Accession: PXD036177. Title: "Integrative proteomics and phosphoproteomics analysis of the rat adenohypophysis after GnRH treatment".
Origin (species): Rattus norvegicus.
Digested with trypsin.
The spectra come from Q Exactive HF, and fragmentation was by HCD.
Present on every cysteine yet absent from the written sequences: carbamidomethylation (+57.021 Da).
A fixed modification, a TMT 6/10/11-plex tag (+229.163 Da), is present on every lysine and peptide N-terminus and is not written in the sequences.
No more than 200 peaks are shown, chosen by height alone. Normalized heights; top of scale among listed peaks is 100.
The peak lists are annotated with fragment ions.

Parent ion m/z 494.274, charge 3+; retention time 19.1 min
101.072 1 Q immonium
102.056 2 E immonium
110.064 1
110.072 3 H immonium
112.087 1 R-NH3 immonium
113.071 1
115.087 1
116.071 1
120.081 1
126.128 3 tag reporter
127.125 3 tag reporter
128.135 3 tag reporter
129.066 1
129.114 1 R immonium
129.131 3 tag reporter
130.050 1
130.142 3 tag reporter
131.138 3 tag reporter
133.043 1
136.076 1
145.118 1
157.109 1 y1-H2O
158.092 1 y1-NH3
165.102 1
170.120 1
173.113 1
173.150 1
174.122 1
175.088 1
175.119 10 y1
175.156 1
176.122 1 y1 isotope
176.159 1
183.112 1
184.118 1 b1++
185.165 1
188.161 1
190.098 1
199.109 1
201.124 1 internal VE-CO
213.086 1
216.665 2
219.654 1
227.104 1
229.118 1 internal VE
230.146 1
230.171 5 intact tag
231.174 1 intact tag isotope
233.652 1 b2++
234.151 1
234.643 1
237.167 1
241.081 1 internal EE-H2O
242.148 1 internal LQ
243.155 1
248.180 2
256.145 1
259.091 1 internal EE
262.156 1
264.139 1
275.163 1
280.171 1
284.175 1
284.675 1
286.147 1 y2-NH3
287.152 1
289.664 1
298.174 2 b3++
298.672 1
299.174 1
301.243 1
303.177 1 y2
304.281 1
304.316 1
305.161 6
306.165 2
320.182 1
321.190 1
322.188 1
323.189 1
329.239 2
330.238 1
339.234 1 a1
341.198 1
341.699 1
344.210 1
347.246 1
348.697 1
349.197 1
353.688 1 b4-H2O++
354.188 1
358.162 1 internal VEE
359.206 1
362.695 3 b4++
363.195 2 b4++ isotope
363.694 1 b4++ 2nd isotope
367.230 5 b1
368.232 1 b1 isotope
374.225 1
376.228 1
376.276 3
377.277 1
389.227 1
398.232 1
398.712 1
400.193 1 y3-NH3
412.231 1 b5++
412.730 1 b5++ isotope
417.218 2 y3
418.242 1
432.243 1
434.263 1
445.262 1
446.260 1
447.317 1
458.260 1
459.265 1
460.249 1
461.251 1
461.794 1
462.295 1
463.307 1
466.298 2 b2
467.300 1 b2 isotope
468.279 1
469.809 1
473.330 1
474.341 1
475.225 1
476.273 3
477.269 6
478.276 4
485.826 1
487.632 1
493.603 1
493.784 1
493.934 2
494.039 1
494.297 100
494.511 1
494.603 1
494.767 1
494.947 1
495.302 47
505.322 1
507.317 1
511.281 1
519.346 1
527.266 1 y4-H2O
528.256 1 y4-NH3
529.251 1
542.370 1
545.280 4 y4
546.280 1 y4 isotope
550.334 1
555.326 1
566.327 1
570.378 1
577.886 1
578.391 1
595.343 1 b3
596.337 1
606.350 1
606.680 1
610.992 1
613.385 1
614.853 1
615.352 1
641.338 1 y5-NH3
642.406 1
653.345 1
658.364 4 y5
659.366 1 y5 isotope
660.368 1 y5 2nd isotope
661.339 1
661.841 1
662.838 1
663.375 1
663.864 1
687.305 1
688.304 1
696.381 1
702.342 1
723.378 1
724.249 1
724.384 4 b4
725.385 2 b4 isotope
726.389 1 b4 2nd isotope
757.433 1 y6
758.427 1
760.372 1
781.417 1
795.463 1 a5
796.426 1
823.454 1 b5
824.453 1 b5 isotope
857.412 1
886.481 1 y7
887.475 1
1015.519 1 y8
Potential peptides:
- HVEEVLQNQR | almost certain
Modified residues: only the fixed ones
Molecular formula: C60[13C]4H106N19[15N]O20
Calculated monoisotopic mass: 1479.7997 Da
Explained intensity: 27%
Bond coverage: 9 of 9
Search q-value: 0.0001
Measured neutral mass: 1479.800 Da
Residues whose order the peaks leave open: none